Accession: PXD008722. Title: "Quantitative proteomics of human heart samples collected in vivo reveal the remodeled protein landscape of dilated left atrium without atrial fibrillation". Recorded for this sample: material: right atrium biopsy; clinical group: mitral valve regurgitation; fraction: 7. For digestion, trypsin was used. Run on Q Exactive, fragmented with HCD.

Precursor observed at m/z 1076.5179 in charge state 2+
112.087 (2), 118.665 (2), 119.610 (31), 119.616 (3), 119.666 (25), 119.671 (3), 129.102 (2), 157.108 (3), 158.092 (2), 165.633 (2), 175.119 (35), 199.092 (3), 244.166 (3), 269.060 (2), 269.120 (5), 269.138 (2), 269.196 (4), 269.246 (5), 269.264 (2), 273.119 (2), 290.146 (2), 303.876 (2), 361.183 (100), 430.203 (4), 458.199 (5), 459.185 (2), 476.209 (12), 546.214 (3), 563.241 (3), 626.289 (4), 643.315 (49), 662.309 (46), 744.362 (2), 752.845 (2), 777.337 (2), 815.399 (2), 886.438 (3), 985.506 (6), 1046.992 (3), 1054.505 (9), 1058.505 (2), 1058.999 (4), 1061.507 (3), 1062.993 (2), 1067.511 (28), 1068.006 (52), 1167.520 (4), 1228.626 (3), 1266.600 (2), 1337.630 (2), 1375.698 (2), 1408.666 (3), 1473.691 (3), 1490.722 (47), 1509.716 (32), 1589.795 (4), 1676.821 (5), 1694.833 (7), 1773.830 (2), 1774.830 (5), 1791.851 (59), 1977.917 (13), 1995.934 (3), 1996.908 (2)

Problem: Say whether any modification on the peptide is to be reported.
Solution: Yes. Reportable: deamidation on N19.

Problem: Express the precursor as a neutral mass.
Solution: First m/z − 1.00728, then × 2: 2151.021 Da.

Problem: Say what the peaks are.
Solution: 175.119 -> y1 +R; 290.146 -> y2 +D; 361.183 -> y3 +A; 476.209 -> y4 +N(+0.98); 563.241 -> y5 +S; 662.309 -> y6 +V; 777.337 -> y7 +D; 1167.520 -> y11; 1266.600 -> y12 +V; 1337.630 -> y13 +A; 1408.666 -> y14 +A; 1509.716 -> y15 +T; 1995.934 -> y21; 643.315 -> b7; 744.362 -> b8 +T; 815.399 -> b9 +A; 886.438 -> b10 +A; 985.506 -> b11 +V; 1228.626 -> b14 +GSV; 1375.698 -> b15 +F; 1490.722 -> b16 +D; 1589.795 -> b17 +V; 1676.821 -> b18 +S; 1791.851 -> b19 +N(+0.98); 1977.917 -> b21 +AD; 157.108 -> y1-18; 158.092 -> y1-17; 273.119 -> y2-17; 458.199 -> y4-18; 459.185 -> y4-17; 546.214 -> y5-17; 626.289 -> b7-17; 1473.691 -> b16-17; 1773.830 -> b19-18; 1774.830 -> b19-17; 1067.511 -> precursor-18(2+); 1068.006 -> precursor-17(2+); 112.087 -> immonium R-17

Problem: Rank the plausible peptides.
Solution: RGTGGVDTAAVGSVFDVSN(+0.98)ADR
Probability: 99%

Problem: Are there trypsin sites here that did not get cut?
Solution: missed=1; after R1.

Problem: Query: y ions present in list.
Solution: y1, y2, y3, y4, y5, y6, y7, y11, y12, y13, y14, y15 and y21.

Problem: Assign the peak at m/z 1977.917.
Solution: The ion observed at m/z 1977.917 is b21. It represents the first 21 residues (RGTGGVDTAAVGSVFDVSNAD), charge 1+.